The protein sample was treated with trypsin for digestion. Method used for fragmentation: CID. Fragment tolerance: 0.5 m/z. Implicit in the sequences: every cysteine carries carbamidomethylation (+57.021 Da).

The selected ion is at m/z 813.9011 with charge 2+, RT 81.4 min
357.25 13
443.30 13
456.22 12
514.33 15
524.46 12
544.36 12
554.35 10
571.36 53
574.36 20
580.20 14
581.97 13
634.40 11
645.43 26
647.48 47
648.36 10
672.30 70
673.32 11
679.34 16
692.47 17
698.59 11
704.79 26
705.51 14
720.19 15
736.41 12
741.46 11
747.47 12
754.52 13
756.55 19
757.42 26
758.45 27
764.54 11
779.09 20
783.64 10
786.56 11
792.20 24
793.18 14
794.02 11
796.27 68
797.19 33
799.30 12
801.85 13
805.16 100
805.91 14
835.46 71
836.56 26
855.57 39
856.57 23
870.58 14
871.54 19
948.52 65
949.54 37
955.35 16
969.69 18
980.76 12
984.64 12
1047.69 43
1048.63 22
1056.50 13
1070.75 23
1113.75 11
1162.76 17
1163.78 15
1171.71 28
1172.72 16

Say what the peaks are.
514.33 y4
571.36 y5
672.30 y6
835.46 y7
948.52 y8
1047.69 y9
524.46 y9^2+
1162.76 y10
581.97 y10^2+
647.48 y11^2+
580.20 b5
679.34 b6
792.20 b7
955.35 b8
1056.50 b9
554.35 y5-NH3
805.16 precursor-H2O^2+
673.32 y6 M+1
793.18 b7 M+1
836.56 y7 M+1
949.54 y8 M+1
1048.63 y9 M+1
1163.78 y10 M+1

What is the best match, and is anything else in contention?
- AFDMDVLYTGPNRK (99%)

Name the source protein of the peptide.
Putative 2-hydroxyacid dehydrogenase SAV2305 (SAV2305, Q99RW8), residues 166 to 179.